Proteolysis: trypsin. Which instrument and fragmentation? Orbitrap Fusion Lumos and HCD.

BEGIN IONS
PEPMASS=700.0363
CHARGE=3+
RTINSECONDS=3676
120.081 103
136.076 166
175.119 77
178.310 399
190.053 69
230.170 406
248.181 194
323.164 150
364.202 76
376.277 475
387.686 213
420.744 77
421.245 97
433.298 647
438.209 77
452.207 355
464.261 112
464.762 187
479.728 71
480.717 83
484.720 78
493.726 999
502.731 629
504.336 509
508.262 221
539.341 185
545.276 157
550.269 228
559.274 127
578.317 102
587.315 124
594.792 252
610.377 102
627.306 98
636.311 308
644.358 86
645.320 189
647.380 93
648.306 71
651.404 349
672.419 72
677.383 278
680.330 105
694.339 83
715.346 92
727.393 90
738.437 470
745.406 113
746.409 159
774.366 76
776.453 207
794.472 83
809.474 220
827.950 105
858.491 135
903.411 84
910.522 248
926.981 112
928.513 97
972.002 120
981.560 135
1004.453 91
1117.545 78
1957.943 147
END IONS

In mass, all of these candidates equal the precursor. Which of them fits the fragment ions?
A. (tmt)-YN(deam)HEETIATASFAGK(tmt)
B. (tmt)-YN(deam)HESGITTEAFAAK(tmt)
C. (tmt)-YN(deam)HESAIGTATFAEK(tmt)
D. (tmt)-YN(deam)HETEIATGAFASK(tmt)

A

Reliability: 0.98
Ions assigned: imm F at 120.081, imm Y at 136.076, whole tag at 230.170, b3 2+ at 323.164, y1 at 376.277, b4 2+ at 387.686, y2 at 433.298, b5 2+ at 452.207, b6-H2O 2+ at 493.726, b6 2+ at 502.731, y3 at 504.336, b2 at 508.262, b7-H2O 2+ at 550.269, b7 2+ at 559.274, b8 2+ at 594.792, b3-H2O at 627.306, b9-H2O 2+ at 636.311, b3 at 645.320, y4 at 651.404, b11-H2O 2+ at 715.346, y12 2+ at 727.393, y5 at 738.437, b4 at 774.366, y6 at 809.474, b5 at 903.411, y7 at 910.522, y8 at 981.560, b6 at 1004.453, b7 at 1117.545